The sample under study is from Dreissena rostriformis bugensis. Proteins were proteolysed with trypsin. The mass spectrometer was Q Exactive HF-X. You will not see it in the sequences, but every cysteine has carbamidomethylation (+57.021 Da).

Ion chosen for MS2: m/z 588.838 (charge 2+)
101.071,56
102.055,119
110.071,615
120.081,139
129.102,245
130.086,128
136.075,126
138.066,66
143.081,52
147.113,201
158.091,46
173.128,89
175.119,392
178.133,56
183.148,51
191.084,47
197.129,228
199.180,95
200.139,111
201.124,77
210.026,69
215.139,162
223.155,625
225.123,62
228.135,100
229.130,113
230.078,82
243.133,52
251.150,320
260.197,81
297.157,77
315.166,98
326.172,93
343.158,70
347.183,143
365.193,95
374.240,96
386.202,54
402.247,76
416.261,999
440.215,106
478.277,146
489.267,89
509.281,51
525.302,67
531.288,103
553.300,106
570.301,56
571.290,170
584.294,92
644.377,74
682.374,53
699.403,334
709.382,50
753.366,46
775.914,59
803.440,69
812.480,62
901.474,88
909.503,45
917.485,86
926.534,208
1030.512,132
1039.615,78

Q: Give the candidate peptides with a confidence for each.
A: HINLPIDNLK (firm)

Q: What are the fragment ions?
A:
  110.071 immonium H
  129.102 y1-H2O
  130.086 y1-NH3
  147.113 y1
  223.155 a2
  251.150 b2
  260.197 y2
  326.172 internal PID
  347.183 b3-H2O
  365.193 b3
  374.240 y3
  440.215 internal PIDN
  478.277 b4
  489.267 y4
  553.300 internal PIDNL
  682.374 y6-NH3
  699.403 y6
  803.440 b7
  812.480 y7
  909.503 y8-NH3
  917.485 b8
  926.534 y8
  1039.615 y9

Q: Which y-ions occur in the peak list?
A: y1, y2, y3, y4, y6, y7, y8 and y9.

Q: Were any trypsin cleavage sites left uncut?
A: Zero.

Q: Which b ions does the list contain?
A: b2, b3, b4, b7 and b8.